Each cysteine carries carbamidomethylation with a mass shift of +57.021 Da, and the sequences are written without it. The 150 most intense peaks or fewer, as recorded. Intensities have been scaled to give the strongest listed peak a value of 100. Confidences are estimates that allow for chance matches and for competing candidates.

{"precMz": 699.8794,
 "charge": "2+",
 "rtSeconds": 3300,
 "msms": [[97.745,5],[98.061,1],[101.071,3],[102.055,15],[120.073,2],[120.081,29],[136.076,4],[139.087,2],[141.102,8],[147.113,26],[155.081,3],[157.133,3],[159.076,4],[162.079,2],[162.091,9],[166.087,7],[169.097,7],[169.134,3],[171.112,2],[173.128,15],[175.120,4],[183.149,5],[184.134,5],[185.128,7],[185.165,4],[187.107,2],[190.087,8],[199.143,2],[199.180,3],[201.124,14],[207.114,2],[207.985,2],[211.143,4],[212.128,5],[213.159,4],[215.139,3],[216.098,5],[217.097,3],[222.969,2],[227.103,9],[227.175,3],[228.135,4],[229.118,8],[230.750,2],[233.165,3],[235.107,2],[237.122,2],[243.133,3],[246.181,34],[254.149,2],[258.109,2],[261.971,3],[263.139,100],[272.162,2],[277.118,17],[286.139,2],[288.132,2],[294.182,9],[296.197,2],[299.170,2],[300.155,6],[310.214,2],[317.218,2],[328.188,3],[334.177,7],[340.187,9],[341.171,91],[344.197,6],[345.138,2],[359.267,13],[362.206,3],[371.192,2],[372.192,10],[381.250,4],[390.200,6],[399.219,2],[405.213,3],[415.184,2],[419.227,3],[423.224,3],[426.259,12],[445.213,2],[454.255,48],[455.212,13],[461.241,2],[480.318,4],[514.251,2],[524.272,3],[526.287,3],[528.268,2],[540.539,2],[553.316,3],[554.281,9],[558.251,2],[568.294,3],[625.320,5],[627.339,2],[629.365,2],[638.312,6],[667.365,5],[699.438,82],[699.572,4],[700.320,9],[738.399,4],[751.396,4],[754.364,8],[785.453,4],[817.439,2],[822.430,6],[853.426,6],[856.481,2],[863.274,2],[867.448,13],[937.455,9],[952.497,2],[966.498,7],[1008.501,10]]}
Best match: IPELDVAEVVAPF
ID confidence: 0.99
Mass error: +0.0 ppm | Explained intensity: 27% | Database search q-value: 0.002 | Measured neutral mass: 1397.744 Da | Residues whose order the peaks leave open: I1-P2, L4-D5
Ions assigned: 166.087 y1 +F, 263.139 y2 +P, 334.177 y3 +A, 211.143 b2 +IP, 340.187 b3 +E, 568.294 b5 +LD, 667.365 b6 +V, 738.399 b7 +A, 867.448 b8 +E, 966.498 b9 +V, 183.149 a2, 286.139 internal-DVA, 300.155 internal-VAE, 328.188 internal-LDV, 415.184 internal-DVAE, 455.212 internal-PELD, 554.281 internal-PELDV, 625.320 internal-PELDVA, 102.055 imm. E, 120.081 imm. F

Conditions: Taxon: Canis lupus familiaris. Conditioned DMEM low glucose collected 48 h after infection (MOI 0.5) or mock; DTT/iodoacetamide, TCA/deoxycholate precipitation, trypsin digestion; EASY-nLC 1200 2 h gradient, Q Exactive Plus DDA top12; spectral counting. Sample details: material: secretome (conditioned medium) of adipose-derived mesenchymal stem cells; medium: DMEM low glucose. Peptides were produced with trypsin as the protease. Measurements were performed with Q Exactive Plus as the instrument.